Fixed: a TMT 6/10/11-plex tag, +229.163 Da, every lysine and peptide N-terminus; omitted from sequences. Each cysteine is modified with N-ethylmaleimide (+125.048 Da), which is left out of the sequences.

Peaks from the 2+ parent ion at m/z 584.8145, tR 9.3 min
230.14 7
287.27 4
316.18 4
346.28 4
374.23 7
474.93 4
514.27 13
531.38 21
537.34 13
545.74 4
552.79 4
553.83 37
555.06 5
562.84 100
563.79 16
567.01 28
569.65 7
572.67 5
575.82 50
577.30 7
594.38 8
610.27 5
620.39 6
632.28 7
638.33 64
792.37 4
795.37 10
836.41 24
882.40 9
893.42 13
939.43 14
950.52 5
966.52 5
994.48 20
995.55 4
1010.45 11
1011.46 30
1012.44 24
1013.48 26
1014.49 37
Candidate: GSYTPTGTR [0.99]
Chemical formula: C47[13C]4H82N13[15N]O17
Calculated mass: 1167.6087 Da
Backbone bonds with an ion: 7 of 8
From protein: Delta-sarcoglycan (Sgcd, P82347)
Protein positions: 248-256
Species: Mus musculus
Observed mass: 1167.614 Da
Annotation: 531.38 -> y5+ | 632.28 -> y6+ | 795.37 -> y7+ | 882.40 -> y8+ | 287.27 -> b1+ | 374.23 -> b2+ | 537.34 -> b3+ | 638.33 -> b4+ | 836.41 -> b6+ | 893.42 -> b7+ | 994.48 -> b8+ | 316.18 -> y3-NH3+ | 514.27 -> y5-NH3+ | 620.39 -> b4-H2O+ | 346.28 -> a2+ | 610.27 -> a4+ | 966.52 -> a8+ | 575.82 -> p-H2O++ | 995.55 -> b8+ isotope

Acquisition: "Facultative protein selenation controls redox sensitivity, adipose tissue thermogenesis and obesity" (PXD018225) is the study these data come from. The sample derives from Mus musculus. The peptides result from digestion with trypsin. The peptide ions were fragmented by CID; the mass spectrometer was LTQ Orbitrap Velos. Low-resolution MS/MS; allow 0.5 m/z on fragment masses.